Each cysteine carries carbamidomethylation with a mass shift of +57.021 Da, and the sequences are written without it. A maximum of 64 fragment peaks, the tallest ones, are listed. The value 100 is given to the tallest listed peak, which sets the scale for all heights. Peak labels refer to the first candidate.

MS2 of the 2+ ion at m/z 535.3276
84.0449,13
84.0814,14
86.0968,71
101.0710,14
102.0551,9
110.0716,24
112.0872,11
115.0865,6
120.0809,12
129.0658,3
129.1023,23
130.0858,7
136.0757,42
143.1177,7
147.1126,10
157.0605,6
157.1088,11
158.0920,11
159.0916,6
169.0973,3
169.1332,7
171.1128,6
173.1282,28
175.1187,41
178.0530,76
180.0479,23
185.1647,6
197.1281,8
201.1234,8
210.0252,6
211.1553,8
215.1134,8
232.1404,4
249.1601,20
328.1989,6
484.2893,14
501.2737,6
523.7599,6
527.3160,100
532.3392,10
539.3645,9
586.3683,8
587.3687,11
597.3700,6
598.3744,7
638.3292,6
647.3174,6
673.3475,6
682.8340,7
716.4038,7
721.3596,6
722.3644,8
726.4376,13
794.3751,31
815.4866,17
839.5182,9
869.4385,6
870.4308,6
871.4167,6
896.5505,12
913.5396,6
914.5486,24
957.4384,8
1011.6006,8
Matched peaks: 84.0449 (imm E-18), 86.0968 (imm L/I), 101.0710 (imm Q), 102.0551 (imm E), 112.0872 (imm R-17), 157.1088 (y1-18), 158.0920 (y1-17), 175.1187 (y1), 215.1134 (y2-17), 232.1404 (y2), 328.1989 (y3-17), 484.2893 (b4), 586.3683 (y5), 597.3700 (b5), 913.5396 (y8)
Likeliest peptide: RVVELQLGR
How sure: very high, 99%
Alternatives: none
Modifications: none
Calculated monoisotopic mass: 1068.6404 Da
Share of listed intensity explained: 25%
Bond coverage: 5 of 8
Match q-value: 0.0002
Protein: Cell division ATP-binding protein FtsE (ftsE, A0A9R0NSD5)
Location: 207-215
Organism: Amycolatopsis mediterranei
Observed mass: 1068.641 Da

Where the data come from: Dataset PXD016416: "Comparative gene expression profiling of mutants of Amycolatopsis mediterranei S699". Taxonomy: Amycolatopsis mediterranei S699. Recorded for this sample: material: cells. Proteins were cut into peptides with trypsin. Data were collected on Q Exactive.